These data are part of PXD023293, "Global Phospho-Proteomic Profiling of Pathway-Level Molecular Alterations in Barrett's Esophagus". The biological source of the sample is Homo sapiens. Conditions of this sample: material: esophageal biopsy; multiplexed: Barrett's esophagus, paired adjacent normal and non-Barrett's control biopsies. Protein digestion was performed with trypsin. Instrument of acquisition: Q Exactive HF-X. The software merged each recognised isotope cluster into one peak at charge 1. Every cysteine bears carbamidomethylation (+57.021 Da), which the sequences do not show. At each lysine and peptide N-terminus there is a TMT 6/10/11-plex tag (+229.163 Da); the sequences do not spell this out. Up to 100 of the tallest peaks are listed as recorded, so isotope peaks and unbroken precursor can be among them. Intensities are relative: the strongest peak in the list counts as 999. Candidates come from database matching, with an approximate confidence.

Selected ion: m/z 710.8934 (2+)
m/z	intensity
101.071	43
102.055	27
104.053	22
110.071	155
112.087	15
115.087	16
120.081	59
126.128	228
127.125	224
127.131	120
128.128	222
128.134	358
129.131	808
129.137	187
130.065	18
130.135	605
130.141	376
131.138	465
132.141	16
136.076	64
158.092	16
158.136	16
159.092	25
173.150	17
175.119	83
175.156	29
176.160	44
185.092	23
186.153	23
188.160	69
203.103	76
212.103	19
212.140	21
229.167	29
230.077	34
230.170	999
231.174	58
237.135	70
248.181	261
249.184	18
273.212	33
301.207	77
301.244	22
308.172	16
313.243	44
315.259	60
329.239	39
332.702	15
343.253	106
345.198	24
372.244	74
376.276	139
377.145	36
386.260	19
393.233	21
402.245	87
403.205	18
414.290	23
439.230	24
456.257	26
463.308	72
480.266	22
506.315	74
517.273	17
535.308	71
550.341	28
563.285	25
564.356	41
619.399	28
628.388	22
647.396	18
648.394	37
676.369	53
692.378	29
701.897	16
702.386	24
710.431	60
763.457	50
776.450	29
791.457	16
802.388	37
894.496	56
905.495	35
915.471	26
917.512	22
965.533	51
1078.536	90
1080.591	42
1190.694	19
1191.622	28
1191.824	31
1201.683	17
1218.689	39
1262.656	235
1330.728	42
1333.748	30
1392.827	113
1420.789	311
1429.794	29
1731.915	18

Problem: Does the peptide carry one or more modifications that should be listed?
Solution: Modifications to report: none.

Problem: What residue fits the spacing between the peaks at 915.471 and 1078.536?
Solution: It works out to 163.065, which fits tyrosine (Y) (residue mass 163.063).

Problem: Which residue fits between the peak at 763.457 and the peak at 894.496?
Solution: Spacing 131.039 -> methionine (M), residue mass 131.040.

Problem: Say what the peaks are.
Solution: y2 +PS (203.103), y4 +PR (456.257), y8 (802.388), y9 +I (915.471), y10 +Y (1078.536), b1 +I (343.253), b2 +Y (506.315), b3 +I (619.399), b5 +SG (763.457), b6 +M (894.496), b7 +A (965.533), b9 +PR (1218.689), y2-H2O (185.092), y4-NH3 (439.230), a1 (315.259), a9 (1190.694), p-H2O++ (701.897), p-NH3++ (702.386), p (1420.789), M immonium (104.053), R-NH3 immonium (112.087), Y immonium (136.076), whole tag (230.170), reporter (126.128), reporter (127.125), reporter (127.131), reporter (128.128), reporter (128.134), reporter (129.131), reporter (129.137), reporter (130.135), reporter (130.141), reporter (131.138), reporter isotope (132.141), whole tag isotope (231.174)

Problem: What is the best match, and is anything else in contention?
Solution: IYISGMAPRPS
Posterior probability: 99%
Lower-ranked matches: none

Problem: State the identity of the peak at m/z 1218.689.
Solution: The identity of the m/z 1218.689 peak is b9: the first 9 residues (IYISGMAPR), charge 1+.

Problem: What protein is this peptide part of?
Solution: Vitronectin (VTN, P04004), residues 354 to 364.